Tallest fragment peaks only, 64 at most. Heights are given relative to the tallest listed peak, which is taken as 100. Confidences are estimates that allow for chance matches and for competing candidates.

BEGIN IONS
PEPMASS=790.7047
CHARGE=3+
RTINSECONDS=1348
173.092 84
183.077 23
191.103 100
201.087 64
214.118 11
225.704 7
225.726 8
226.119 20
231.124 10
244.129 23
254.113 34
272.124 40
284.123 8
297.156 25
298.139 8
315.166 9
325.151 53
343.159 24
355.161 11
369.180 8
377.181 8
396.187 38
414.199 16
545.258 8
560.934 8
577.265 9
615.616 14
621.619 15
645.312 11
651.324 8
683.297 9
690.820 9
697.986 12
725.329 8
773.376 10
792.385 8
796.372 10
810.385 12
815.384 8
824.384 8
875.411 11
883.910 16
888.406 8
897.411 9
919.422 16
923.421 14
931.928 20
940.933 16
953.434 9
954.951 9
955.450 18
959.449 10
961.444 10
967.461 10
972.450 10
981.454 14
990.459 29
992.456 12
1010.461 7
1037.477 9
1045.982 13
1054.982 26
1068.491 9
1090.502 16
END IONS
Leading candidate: EAAAAYADKHQAAQHTESVEATA
Confidence in the match: 90%
Formula: C99H152N30O38
Matched intensity: 64%
Cleavages seen: 10 of 22
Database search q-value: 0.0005
Protein match: 1,2-phenylacetyl-CoA epoxidase subunit A (paaA, A0ABY6IBH4)
Residues: 300-322
Organism: Streptomyces peucetius
Observed mass: 2369.092 Da
Residues whose order the peaks leave open: E1-A2, A7-E17, T22-A23
Ions assigned: 173.092 a2, 183.077 b2-H2O, 191.103 y2, 201.087 b2, 214.118 int(AAA), 244.129 a3, 254.113 b3-H2O, 272.124 b3, 315.166 a4, 325.151 b4-H2O, 343.159 b4, 377.181 int(AAAY), 396.187 b5-H2O, 414.199 b5, 577.265 b6, 773.376 b15-H2O²⁺, 824.384 b16-NH3²⁺, 888.406 b17-H2O²⁺, 897.411 b17²⁺, 931.928 b18-H2O²⁺, 940.933 b18²⁺, 981.454 b19-H2O²⁺, 990.459 b19²⁺, 1010.461 b10-H2O, 1045.982 b20-H2O²⁺, 1054.982 b20²⁺, 1090.502 b21²⁺

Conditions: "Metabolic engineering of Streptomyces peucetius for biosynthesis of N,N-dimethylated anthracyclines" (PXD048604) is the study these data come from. Species of origin: Streptomyces peucetius subsp. caesius. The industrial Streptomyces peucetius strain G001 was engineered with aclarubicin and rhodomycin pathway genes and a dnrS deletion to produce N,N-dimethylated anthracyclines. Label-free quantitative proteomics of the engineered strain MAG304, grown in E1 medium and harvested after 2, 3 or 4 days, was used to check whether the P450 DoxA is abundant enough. Proteolysis was carried out with trypsin. Tandem mass spectra were obtained on Q Exactive HF by means of HCD fragmentation.